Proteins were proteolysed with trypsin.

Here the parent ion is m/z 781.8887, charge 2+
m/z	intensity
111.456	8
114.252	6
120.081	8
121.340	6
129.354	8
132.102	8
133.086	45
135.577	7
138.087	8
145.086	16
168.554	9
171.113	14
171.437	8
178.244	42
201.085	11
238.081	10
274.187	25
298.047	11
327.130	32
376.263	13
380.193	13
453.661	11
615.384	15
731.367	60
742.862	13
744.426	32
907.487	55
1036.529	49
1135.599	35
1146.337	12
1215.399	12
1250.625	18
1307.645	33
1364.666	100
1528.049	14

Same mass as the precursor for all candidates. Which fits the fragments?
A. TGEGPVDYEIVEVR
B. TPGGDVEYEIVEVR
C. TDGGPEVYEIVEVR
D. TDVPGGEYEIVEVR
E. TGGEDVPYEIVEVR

Candidate B: TPGGDVEYEIVEVR. Matched b and y ions per candidate: 5 for A, 10 for B, 6 for C, 6 for D and 5 for E.

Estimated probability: 99%
Peak identities: 171.113 a2, 274.187 y2, 327.130 int. PGGD, 615.384 y5, 731.367 y13^2, 744.426 y6, 907.487 y7, 1036.529 y8, 1135.599 y9, 1250.625 y10, 1307.645 y11, 1364.666 y12